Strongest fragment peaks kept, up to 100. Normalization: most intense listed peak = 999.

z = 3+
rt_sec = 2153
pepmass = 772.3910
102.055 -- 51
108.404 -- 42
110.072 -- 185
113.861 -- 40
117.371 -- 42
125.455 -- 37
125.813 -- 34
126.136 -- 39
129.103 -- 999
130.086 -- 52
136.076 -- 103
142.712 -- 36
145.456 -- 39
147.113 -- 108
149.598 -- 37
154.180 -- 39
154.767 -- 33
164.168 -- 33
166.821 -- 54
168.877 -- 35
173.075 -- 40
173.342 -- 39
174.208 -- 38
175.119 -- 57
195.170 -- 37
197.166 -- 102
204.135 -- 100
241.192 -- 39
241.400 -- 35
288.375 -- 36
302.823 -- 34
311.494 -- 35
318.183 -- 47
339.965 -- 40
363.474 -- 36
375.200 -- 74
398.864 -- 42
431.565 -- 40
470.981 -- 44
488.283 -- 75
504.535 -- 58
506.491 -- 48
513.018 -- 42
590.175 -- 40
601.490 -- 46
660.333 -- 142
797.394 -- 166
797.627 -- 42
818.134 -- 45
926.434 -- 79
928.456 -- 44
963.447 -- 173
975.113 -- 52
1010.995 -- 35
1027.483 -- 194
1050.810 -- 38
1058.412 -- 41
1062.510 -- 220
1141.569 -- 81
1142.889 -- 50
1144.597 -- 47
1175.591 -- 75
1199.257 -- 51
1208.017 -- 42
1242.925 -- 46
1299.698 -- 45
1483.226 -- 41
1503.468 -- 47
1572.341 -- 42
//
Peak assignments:
- 102.06: imm. E
- 110.07: imm. H
- 129.10: y1-H2O
- 130.09: y1-NH3
- 136.08: imm. Y
- 147.11: y1
- 204.14: y2
- 375.20: y4
- 488.28: y5
- 660.33: y7
- 797.39: y8
- 926.43: y9
- 963.45: b8
- 1027.48: y10
- 1062.51: b9
- 1175.59: b10
Match: KIEGYEDQVLITEHGDLGNGK
Reliability: secure, 99%
Chemical formula: C100H159N27O36
Calculated mass: 2314.1441 Da
Share of listed intensity explained: 55%
Bonds covered: 11 of 20
Source protein: F-actin-capping protein subunit alpha-2 (CAPZA2, P47755)
Organism: Homo sapiens
Neutral mass: 2314.151 Da
Order taken from the database: K1-Q8, G15-D16, G18-N19

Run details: Sample: Homo sapiens. Conditions of this sample: clinical group: histologically normal; time: adult; material: B cells; extract: basic reversed-phase peptide fractionation; method: basic reversed-phase fractionation, LTQ Orbitrap Velos; fraction: 19. The experiment used HCD for fragmentation.